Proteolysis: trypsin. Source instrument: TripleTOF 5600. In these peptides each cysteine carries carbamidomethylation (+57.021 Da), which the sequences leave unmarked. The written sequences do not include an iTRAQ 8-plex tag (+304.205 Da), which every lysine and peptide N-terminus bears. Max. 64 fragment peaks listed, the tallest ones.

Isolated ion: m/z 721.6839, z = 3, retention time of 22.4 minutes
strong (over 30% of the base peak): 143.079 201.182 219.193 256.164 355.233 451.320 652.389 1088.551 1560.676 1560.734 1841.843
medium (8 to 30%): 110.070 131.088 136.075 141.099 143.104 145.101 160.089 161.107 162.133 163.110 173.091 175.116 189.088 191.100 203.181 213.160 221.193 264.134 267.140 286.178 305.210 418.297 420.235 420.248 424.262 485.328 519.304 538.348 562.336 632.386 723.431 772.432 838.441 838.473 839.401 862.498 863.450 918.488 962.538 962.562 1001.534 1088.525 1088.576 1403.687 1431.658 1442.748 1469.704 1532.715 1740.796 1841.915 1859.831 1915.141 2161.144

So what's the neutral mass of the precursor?
Mass (neutral) 2162.030 Da, computed as (m/z − 1.00728) × 3.

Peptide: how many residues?
Number of residues: 17.

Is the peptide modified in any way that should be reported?
None to report.

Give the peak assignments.
191.100 is y2 | 420.235 is b1 | 519.304 is b2 | 632.386 is b3 | 863.450 is b5 | 962.538 is b6 | 1431.658 is b10 | 1560.676 is b11 | 1859.831 is b14 | 173.091 is y2-H2O | 286.178 is y3-H2O | 1740.796 is b13-H2O | 1841.843 is b14-H2O | 110.070 is Imm-H | 305.210 is whole tag

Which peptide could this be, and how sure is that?
  DVLACVHDGCEPTTLAT | near certain, 99%

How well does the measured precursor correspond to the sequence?
Using the theoretical m/z of 721.6836, one obtains an error of +0.4 ppm.

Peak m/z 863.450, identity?
The ion at m/z 863.450 is b5, corresponding to the first 5 residues (DVLAC), charge 1+.

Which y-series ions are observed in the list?
y2.